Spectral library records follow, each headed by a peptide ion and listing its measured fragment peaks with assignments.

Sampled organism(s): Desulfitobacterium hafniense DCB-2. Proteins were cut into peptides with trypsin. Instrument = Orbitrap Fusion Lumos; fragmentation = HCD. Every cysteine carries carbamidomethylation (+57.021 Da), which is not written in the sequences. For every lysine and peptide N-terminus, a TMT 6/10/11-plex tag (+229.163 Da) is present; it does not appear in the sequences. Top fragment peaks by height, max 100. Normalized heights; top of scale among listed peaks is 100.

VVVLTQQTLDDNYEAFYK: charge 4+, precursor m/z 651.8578
101.071	6	Imm-Q
101.230	4	?
102.055	8	Imm-E
110.072	7	?
120.081	47	Imm-F
133.086	5	?
136.076	40	Imm-Y
148.522	4	?
148.921	4	?
159.092	5	?
159.489	4	?
167.082	4	?
170.381	4	?
172.208	4	?
173.150	6	?
174.056	7	?
175.119	14	?
176.161	5	?
178.252	10	?
182.105	4	?
182.112	4	?
183.113	5	?
183.150	9	?
185.093	5	?
191.118	5	?
197.129	8	?
199.108	4	?
211.145	14	?
212.104	6	?
213.087	5	?
226.119	4	?
227.103	4	?
230.114	6	?
230.171	70	whole tag
230.384	4	?
241.083	5	?
245.912	5	?
249.145	4	?
258.157	6	?
300.157	5	?
329.240	15	b1
359.213	6	?
361.200	6	?
369.666	4	?
376.277	100	y1
428.308	16	b2
433.302	5	?
465.711	6	?
471.185	5	?
475.239	6	?
487.310	17	?
502.284	8	?
505.287	5	?
507.362	5	?
523.301	12	?
523.346	33	?
527.378	45	b3
532.307	9	?
539.342	33	y2
542.920	5	?
548.277	6	?
549.842	9	?
557.297	6	?
567.316	6	?
570.383	6	?
574.320	6	?
583.378	5	?
588.359	27	?
593.318	7	?
615.373	7	?
618.831	7	?
629.832	5	?
634.379	61	?
635.363	5	?
640.462	26	b4
683.470	7	?
686.410	17	y3
697.445	7	?
712.389	5	?
713.445	5	?
718.439	6	?
721.393	5	?
727.781	5	?
737.227	6	?
741.509	14	b5
757.447	15	y4
848.448	11	?
849.453	18	?
850.455	19	?
861.414	7	?
890.468	13	?
898.495	6	?
898.984	7	?
899.484	10	?
939.575	9	?
959.062	6	?
982.964	5	?
1157.199	5	?
1451.049	6	?
1527.254	5	?
Match confidence: confident

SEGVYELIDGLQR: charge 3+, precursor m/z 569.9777
101.071	3	Imm-Q
102.055	13	Imm-E
110.072	3	?
119.050	2	?
120.081	6	?
136.076	68	Imm-Y
143.118	4	?
158.093	4	y1-NH3
175.120	22	y1
176.160	2	?
178.254	7	?
185.093	3	?
197.129	3	?
199.108	5	?
199.181	8	?
201.124	3	internal ID-CO
213.088	3	?
215.140	4	?
226.119	2	?
227.103	7	?
229.119	4	internal ID
230.171	28	whole tag
242.151	3	internal LQ
258.146	2	?
265.119	7	internal YE-CO
268.141	5	?
269.125	6	?
276.088	3	?
286.141	8	internal EGV
286.152	15	y2-NH3
287.193	4	?
293.114	15	internal YE
301.209	5	?
303.179	7	y2
315.261	3	?
317.204	5	b1
331.219	3	?
343.256	7	?
344.215	5	?
372.282	7	?
376.277	20	?
386.298	8	?
400.277	19	?
414.293	11	?
416.263	4	y3
418.252	3	a2
429.304	3	?
443.320	10	?
444.304	3	?
446.247	15	b2
456.258	6	y4-NH3
456.341	3	?
457.299	10	?
457.344	7	?
471.315	73	?
473.285	87	y4
473.329	2	?
475.275	3	a3
487.310	3	?
499.346	3	?
503.268	48	b3
504.337	5	?
513.326	3	?
513.362	8	?
526.394	2	?
529.320	5	?
542.388	18	?
574.342	38	a4
588.312	70	y5
601.336	2	?
602.337	100	b4
605.352	3	?
606.355	5	?
617.421	4	?
618.423	4	?
662.374	4	?
663.377	6	?
671.326	5	?
684.373	2	y6-NH3
701.396	47	y6
737.406	9	a5
742.363	4	?
747.465	4	?
748.466	4	?
765.401	56	b5
775.458	2	?
776.462	3	?
814.480	23	y7
842.490	2	?
863.493	3	?
866.448	18	a6
893.443	2	?
894.443	83	b6
925.513	3	y8-H2O
926.515	3	y8-H2O M+1
943.523	10	y8
979.533	2	a7
980.536	3	?
1007.527	13	b7
1106.584	2	y9
Match confidence: confident

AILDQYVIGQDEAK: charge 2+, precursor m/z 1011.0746
136.076	3	Imm-Y
173.150	5	?
175.157	2	?
176.160	6	?
178.254	7	?
186.153	3	?
188.160	7	?
218.150	2	?
229.168	2	?
230.171	96	whole tag
230.177	5	?
244.093	9	internal DQ
263.140	19	internal YV
273.213	30	a1
292.130	3	internal QY
301.118	4	internal GQD
301.208	80	b1
313.244	2	?
343.130	6	?
357.178	6	internal LDQ
361.753	4	?
376.277	34	y1
386.298	23	a2
391.199	3	internal QYV
407.158	7	internal DQY
413.309	4	?
414.293	62	b2
419.267	5	?
433.265	24	?
447.315	28	y2
467.775	3	?
499.383	5	a3
506.226	3	internal DQYV
509.294	2	?
520.242	3	internal LDQY
527.378	26	b3
541.293	3	?
544.405	3	?
545.820	3	?
558.347	11	y3-H2O
559.436	2	?
559.818	5	?
570.420	4	?
576.358	37	y3
582.811	3	?
587.431	4	?
591.818	4	?
602.364	3	?
605.328	3	?
616.360	3	?
619.312	2	?
634.363	2	?
641.402	2	?
642.405	100	b4
647.302	3	?
648.362	2	?
659.432	13	?
666.886	2	?
674.358	2	y4-NH3
680.882	10	?
691.385	14	y4
710.406	2	?
712.881	5	?
718.339	3	?
719.338	3	?
722.499	2	?
742.470	15	a5
770.464	63	b5
801.433	2	y5-H2O
802.419	4	y5-NH3
819.445	8	y5
858.455	3	y6-H2O
859.443	3	y6-NH3
865.522	13	?
876.466	53	y6
889.537	2	?
905.533	22	a6
915.517	2	b6-H2O
932.537	2	?
933.528	61	b6
972.528	2	y7-NH3
989.551	35	y7
1002.065	2	precursor-H2O^2
1004.602	9	a7
1017.581	2	?
1032.597	40	b7
1088.619	20	y8
1117.684	2	a8
1145.681	15	b8
1202.702	3	b9
1206.634	2	?
1251.684	10	y9
1360.753	3	?
1362.715	6	y10-NH3
1379.740	8	y10
1445.793	4	b11
1494.768	6	y11
1607.854	5	y12
1863.016	2	?
1864.017	3	?
Match confidence: confident

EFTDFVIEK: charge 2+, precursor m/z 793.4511
101.107	1	?
107.609	1	?
110.072	5	?
120.081	8	Imm-F
155.127	1	?
169.134	1	?
173.150	3	?
175.157	3	?
176.167	3	?
178.250	5	?
178.256	4	?
186.154	3	?
188.160	6	?
188.167	2	?
217.083	2	internal TD
222.158	1	?
229.167	1	?
230.171	64	whole tag
230.178	12	?
231.113	1	internal FT-H2O
235.109	1	internal DF-CO
243.135	2	internal IE
247.145	2	internal FV
248.182	2	?
249.124	1	internal FT
263.104	2	internal DF
313.245	1	?
329.184	2	?
331.219	21	a1
333.191	2	?
346.141	3	internal FTD-H2O
356.679	3	?
359.215	35	b1
362.172	2	internal DFV
364.152	9	internal FTD
370.676	5	?
376.278	34	y1
460.279	2	?
463.220	2	internal TDFV
475.185	1	?
478.290	9	a2
483.226	3	?
487.311	2	y2-H2O
505.322	29	y2
506.285	17	b2
511.220	2	internal FTDF
563.306	3	?
575.289	1	?
579.338	4	a3
589.320	1	b3-H2O
602.447	1	?
603.285	6	?
607.332	9	b3
610.289	2	?
618.406	27	y3
621.402	2	?
624.360	2	?
650.374	5	?
678.334	3	?
704.350	6	b4-H2O
708.415	1	?
715.424	2	?
717.475	15	y4
721.358	1	?
722.360	100	b4
740.344	5	?
771.442	2	?
783.376	1	?
783.497	1	?
784.446	4	precursor-H2O^2
786.459	2	?
814.526	3	?
841.434	13	a5
851.417	2	b5-H2O
864.544	26	y5
869.429	56	b5
885.527	2	?
922.492	2	?
934.533	1	?
940.502	13	a6
950.489	2	b6-H2O
961.563	1	y6-H2O
967.511	1	?
968.497	45	b6
979.570	10	y6
1053.588	3	a7
1080.617	9	y7
1081.582	20	b7
1182.629	1	a8
1210.624	12	b8
1227.686	12	y8
1228.637	3	?
1356.729	6	?
1409.760	2	?
1410.757	3	?
1411.753	3	?
1413.759	1	?
1427.771	14	?
1428.767	18	?
1431.772	14	?
Match confidence: confident